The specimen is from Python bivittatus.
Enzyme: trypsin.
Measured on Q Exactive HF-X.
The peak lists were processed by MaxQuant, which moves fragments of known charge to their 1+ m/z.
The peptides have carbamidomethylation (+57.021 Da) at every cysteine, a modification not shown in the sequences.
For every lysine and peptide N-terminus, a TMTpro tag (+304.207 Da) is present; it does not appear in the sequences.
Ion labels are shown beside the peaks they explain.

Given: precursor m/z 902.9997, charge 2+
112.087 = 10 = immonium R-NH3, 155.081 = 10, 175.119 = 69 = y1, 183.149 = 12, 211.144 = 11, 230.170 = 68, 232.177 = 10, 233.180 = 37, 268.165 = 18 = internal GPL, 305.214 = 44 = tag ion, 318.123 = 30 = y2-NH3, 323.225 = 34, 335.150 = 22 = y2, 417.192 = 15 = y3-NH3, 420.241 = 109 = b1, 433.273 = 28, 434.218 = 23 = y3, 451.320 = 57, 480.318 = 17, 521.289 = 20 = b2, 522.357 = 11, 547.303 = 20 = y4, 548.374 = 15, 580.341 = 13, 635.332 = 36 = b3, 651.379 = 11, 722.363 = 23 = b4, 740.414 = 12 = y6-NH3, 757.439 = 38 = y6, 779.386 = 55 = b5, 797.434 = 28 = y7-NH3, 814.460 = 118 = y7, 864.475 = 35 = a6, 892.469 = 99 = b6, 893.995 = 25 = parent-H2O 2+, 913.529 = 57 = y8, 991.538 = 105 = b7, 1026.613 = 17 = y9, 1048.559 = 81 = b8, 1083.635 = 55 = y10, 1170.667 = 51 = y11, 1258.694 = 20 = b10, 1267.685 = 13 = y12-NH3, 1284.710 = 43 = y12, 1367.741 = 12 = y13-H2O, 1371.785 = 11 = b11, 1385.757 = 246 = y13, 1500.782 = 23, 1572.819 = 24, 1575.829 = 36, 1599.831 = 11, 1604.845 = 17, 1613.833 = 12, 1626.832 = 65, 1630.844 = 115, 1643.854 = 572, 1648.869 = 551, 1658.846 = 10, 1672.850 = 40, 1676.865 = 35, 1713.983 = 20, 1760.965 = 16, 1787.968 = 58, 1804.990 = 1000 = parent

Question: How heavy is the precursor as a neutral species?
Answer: Evaluating 2 × (m/z − 1.00728) gives 1803.985 Da.

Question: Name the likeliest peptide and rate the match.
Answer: DTNSGLVGPLLVCR, 99%

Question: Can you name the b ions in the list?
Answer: b1, b2, b3, b4, b5, b6, b7, b8, b10 and b11.

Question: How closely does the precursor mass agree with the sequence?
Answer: Since the calculated m/z is 902.9992, the error works out to +0.6 ppm.